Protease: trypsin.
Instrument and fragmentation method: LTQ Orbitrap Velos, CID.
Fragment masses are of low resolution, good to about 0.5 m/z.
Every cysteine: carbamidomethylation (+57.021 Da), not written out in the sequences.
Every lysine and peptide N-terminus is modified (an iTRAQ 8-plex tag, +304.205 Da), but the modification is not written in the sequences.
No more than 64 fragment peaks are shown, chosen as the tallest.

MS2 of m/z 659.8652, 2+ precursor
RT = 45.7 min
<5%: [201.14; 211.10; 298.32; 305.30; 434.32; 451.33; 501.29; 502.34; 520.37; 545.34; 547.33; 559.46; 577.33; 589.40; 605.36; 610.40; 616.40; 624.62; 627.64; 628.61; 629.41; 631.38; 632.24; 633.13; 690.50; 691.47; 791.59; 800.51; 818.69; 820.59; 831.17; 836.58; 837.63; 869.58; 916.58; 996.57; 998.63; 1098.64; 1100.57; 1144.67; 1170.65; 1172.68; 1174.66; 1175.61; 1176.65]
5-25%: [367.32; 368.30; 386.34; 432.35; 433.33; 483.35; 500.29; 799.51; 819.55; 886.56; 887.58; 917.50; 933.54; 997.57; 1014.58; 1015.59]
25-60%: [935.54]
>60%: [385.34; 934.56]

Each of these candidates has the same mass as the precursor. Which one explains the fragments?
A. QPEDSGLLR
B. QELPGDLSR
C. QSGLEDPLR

QSGLEDPLR, candidate C.

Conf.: 99%
Annotated peaks: 367.32 -> y3-H2O, 368.30 -> y3-NH3, 385.34 -> y3, 386.34 -> y3 isotope, 433.33 -> b1, 434.32 -> b1 isotope, 483.35 -> y4-NH3, 500.29 -> y4, 501.29 -> y4 isotope, 502.34 -> b2-H2O, 520.37 -> b2, 559.46 -> b3-H2O, 629.41 -> y5, 690.50 -> b4, 691.47 -> b4 isotope, 791.59 -> a5, 799.51 -> y7, 800.51 -> y7 isotope, 819.55 -> b5, 820.59 -> b5 isotope, 886.56 -> y8, 887.58 -> y8 isotope, 916.58 -> b6-H2O, 917.50 -> b6-NH3, 934.56 -> b6, 935.54 -> b6 isotope, 1014.58 -> b7-NH3, 1015.59 -> b7-NH3 isotope, 1144.67 -> b8